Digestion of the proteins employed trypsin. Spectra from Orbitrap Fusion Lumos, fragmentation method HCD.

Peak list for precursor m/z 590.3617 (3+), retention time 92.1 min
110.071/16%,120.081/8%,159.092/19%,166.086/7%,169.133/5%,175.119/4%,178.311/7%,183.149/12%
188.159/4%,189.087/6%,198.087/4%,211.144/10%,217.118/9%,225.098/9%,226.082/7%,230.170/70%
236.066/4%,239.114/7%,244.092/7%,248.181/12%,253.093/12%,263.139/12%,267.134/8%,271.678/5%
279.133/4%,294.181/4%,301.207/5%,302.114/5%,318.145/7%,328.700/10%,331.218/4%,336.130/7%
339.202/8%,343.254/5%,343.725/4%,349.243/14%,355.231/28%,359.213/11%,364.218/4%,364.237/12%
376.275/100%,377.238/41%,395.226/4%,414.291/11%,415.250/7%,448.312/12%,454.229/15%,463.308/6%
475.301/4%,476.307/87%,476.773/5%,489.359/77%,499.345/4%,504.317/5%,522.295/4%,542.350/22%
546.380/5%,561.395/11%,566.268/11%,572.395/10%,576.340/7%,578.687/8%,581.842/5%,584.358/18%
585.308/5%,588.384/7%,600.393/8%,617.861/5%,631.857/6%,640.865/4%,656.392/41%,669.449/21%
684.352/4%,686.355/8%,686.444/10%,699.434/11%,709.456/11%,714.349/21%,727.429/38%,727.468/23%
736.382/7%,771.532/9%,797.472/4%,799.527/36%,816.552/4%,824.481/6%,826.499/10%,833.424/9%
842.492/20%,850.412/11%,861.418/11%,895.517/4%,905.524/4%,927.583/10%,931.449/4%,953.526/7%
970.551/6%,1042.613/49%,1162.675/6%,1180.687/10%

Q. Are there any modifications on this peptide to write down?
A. Yes (a TMT 6/10/11-plex tag on the N-terminus and a TMT 6/10/11-plex tag on K11).

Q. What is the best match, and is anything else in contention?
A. [+229.1629]-FVLPLQDHTIK[+229.1629]
Assignment confidence: 0.99
Next best: none

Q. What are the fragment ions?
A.
110.071  immonium H
120.081  immonium F
183.149  internal-LP-CO
211.144  internal-LP
225.098  internal-DH-CO
230.170  tag ion
239.114  internal-HT
244.092  internal-QD
253.093  internal-DH
339.202  internal-PLQ
349.243  a(1)
355.231  y(4)-H2O++
364.237  y(4)++
376.275  y(1)
377.238  b(1)
448.312  a(2)
454.229  internal-PLQD
476.307  b(2)
476.773  y(6)-H2O++
489.359  y(2)
561.395  a(3)
572.395  y(3)-H2O
581.842  y(8)-H2O++
584.358  p-H2O+++
631.857  b(9)-H2O++
640.865  b(9)++
686.444  b(4)
709.456  y(4)-H2O
727.468  y(4)
771.532  a(5)
799.527  b(5)
824.481  y(5)-H2O
842.492  y(5)
927.583  b(6)
953.526  y(6)-NH3
970.551  y(6)
1042.613  b(7)
1162.675  y(8)-H2O
1180.687  y(8)

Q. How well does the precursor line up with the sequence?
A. The error is -1.1 ppm, given a calculated m/z of 590.3624.